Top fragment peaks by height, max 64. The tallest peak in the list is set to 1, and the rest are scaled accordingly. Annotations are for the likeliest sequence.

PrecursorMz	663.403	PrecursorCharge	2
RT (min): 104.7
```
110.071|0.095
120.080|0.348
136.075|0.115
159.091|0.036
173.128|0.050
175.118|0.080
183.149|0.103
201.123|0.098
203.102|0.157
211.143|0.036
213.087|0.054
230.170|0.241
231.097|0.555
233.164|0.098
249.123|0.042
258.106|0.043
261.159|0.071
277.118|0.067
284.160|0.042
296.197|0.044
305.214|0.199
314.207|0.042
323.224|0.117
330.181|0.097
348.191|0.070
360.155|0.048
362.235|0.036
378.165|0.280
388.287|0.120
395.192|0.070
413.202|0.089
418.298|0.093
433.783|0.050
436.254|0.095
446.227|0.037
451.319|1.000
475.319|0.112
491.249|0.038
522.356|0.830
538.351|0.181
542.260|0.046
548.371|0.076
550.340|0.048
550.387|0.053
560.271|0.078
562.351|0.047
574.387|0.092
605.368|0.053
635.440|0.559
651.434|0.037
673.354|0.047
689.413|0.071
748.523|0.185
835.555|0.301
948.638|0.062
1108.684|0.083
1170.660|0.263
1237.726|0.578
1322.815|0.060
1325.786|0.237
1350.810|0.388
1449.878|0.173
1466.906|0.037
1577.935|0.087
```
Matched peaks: 451.319 y1; 522.356 y2; 635.440 y3; 748.523 y4; 835.555 y5; 948.638 y6; 231.097 b2; 378.165 b3; 491.249 b4; 213.087 b2-18; 360.155 b3-18; 560.271 b5-18; 673.354 b6-18; 203.102 a2; 173.128 LS-28 internal; 201.123 LS internal; 233.164 FL-28 internal; 249.123 EF-28 internal; 261.159 FL internal; 277.118 EF internal; 296.197 LSL-18 internal; 314.207 LSL internal; 330.181 FLS-18 internal; 348.191 FLS internal; 120.080 F immonium; 305.214 intact tag
Leading candidate: TEFLSLLAK(+304.21)
Certainty: 0.99
Modifications: a TMTpro tag on K9
Intensity explained: 56%
Source protein: Unconventional myosin-Ie (Myo1e, E9Q634)
Protein's organism: Mus musculus
Observed mass: 1324.791 Da
Residues the ladder does not order: T1-E2

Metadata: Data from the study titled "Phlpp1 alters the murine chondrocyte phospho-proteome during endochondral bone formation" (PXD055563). Source organism: Mus musculus. Experimental condition: material: chondrocytes; extract: total protein (unenriched); fraction: 12. The digestion used trypsin. The instrument used was Orbitrap Fusion Lumos.